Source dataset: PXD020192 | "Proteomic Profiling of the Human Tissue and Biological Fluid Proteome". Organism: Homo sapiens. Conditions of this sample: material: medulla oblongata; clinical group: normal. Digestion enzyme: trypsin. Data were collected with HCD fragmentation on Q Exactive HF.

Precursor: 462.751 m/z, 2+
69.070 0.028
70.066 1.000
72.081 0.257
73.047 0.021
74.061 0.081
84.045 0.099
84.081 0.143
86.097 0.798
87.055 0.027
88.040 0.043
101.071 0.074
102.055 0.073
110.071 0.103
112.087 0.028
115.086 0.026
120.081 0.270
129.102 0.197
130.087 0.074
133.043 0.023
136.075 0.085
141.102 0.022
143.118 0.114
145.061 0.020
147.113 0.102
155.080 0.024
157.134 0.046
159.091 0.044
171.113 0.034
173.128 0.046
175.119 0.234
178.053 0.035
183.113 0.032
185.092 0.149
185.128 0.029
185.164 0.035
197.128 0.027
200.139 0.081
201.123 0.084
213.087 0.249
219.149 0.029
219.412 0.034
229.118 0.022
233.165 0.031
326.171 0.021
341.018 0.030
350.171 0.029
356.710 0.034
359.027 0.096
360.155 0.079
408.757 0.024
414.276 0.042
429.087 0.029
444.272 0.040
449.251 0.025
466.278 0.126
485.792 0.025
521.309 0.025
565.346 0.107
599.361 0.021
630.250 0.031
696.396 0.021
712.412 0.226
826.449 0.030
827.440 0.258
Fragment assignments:
* 70.066 = immonium P
* 72.081 = immonium V
* 84.081 = immonium K-17
* 88.040 = immonium D
* 112.087 = immonium R-17
* 120.081 = immonium F
* 136.075 = immonium Y
* 175.119 = y1
* 185.092 = a2
* 213.087 = b2
* 356.710 = y5^2+
* 360.155 = b3
* 449.251 = y3-17
* 466.278 = y3
* 565.346 = y4
* 712.412 = y5
* 827.440 = y6
Possible peptides:
* PDFVYKR 0.95
Mods: none | Molecular formula: C44H65N11O11 | Bonds covered: 5 of 6 | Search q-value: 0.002 | Observed mass: 923.487 Da | Residues whose order the peaks leave open: Y5-K6